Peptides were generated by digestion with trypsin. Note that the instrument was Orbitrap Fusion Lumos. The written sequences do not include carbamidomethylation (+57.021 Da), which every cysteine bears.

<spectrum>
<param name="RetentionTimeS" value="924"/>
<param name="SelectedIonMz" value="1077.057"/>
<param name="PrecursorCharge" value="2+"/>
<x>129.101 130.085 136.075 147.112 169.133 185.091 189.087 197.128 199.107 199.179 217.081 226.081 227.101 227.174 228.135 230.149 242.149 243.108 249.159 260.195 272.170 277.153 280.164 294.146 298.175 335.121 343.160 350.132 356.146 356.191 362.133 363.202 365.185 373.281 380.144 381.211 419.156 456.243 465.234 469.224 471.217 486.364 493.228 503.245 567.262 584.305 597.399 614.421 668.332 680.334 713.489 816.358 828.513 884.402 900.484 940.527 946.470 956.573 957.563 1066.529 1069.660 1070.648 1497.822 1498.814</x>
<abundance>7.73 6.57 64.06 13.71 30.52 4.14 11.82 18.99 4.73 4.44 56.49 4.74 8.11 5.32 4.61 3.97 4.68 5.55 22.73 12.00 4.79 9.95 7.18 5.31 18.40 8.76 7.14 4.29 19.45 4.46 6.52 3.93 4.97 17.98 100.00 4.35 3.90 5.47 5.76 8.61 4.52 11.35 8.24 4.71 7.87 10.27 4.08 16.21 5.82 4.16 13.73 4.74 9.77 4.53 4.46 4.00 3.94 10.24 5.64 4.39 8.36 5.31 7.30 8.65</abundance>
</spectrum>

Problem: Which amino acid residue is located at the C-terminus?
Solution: That is lysine (K).

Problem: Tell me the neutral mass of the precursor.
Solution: The m/z less the proton mass (1.00728), all multiplied by 2, is 2152.099 Da.

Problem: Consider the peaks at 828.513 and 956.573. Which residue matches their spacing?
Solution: Gap of 128.060 observed, consistent with residue mass 128.059 for glutamine (Q).

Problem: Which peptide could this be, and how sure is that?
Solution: SEYIYGENQLQDVQILLK
Probability: 99%
Close rivals: none close

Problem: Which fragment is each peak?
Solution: {"y1": 147.112, "y2": 260.195, "y3": 373.281, "y4": 486.364, "y5": 614.421, "y6": 713.489, "y7": 828.513, "y8": 956.573, "y9": 1069.660, "y13": 1497.822, "b2": 217.081, "b3": 380.144, "b4": 493.228, "y1-H2O": 129.101, "y1-NH3": 130.085, "y5-NH3": 597.399, "b3-H2O": 362.133, "a2": 189.087, "a4": 465.234, "internal IL-CO": 199.179, "internal IL": 227.174, "internal VQ": 228.135, "internal QL": 242.149, "internal NQ": 243.108, "internal YI-CO": 249.159, "internal YI": 277.153, "internal QDV": 343.160, "internal YGE": 350.132, "internal NQL": 356.191, "internal LQDV": 456.243, "internal QDVQ": 471.217, "imm. Y": 136.075, "y13+i": 1498.814}

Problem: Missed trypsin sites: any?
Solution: No, none.

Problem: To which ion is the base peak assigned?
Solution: At m/z 380.144: b3, corresponding to the first 3 residues (SEY), charge 1+.

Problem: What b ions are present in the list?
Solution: b2, b3 and b4.

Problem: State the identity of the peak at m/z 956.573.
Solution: The ion observed at m/z 956.573 is y8. It represents the last 8 residues (QDVQILLK), charge 1+.